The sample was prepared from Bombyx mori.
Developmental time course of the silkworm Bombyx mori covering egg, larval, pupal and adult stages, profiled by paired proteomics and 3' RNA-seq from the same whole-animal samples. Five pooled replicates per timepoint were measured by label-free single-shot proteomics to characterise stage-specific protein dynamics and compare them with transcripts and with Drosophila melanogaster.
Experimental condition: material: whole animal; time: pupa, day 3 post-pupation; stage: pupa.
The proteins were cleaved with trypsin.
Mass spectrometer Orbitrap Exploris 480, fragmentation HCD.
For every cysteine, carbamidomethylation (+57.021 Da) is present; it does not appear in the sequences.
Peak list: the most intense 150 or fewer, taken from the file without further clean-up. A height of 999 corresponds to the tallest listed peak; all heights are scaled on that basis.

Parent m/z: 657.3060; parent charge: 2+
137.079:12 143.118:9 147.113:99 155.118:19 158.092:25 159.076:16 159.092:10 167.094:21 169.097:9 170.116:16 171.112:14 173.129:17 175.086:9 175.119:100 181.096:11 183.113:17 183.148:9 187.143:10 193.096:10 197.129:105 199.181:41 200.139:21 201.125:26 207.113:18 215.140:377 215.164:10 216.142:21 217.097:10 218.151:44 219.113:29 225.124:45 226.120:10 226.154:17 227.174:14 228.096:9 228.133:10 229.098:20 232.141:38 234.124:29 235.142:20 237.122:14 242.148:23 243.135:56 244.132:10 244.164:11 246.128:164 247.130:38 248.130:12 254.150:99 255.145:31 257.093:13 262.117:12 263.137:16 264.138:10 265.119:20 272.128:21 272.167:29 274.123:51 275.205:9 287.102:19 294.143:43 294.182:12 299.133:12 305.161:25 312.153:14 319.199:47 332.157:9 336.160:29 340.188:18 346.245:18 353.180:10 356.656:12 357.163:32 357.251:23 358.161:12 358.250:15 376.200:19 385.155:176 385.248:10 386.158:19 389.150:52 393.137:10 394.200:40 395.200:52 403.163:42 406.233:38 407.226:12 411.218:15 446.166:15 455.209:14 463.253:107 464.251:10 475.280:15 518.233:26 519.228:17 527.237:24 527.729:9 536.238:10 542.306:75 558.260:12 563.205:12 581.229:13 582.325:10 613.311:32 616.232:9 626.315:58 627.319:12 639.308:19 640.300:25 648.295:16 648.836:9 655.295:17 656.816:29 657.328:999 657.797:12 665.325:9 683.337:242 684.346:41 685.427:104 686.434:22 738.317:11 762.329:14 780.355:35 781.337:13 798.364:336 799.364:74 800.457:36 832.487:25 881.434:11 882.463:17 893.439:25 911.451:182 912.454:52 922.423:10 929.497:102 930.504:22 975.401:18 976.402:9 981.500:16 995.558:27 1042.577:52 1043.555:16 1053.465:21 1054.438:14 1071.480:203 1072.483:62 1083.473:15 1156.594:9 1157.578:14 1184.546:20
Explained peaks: 147.11 is y1, 218.15 is y2, 319.20 is y3, 406.23 is y4, 463.25 is y5, 626.32 is y6, 683.34 is y7, 798.36 is y8, 911.45 is y9, 1071.48 is y10, 243.14 is b2, 403.16 is b3, 200.14 is y2-H2O, 201.13 is y2-NH3, 665.33 is y7-H2O, 780.36 is y8-H2O, 781.34 is y8-NH3, 893.44 is y9-H2O, 1053.47 is y10-H2O, 527.24 is y10-H2O^2, 527.73 is y10-NH3^2, 225.12 is b2-H2O, 385.16 is b3-H2O, 215.14 is a2, 246.13 is IC-CO internal, 274.12 is IC internal, 389.15 is CLD internal, 216.14 is a2+i, 247.13 is IC-CO internal+i, 386.16 is b3-H2O+i, 627.32 is y6+i, 684.35 is y7+i, 799.36 is y8+i, 912.45 is y9+i, 1072.48 is y10+i
Putative peptide: EICLDGYGSTAK - confident
Formula: C55H88N14O21S
Calculated mass: 1312.5969 Da
Matched intensity: 45%
Cleavages seen: 10 of 11
Measured neutral mass: 1312.597 Da
Order taken from the database: E1-I2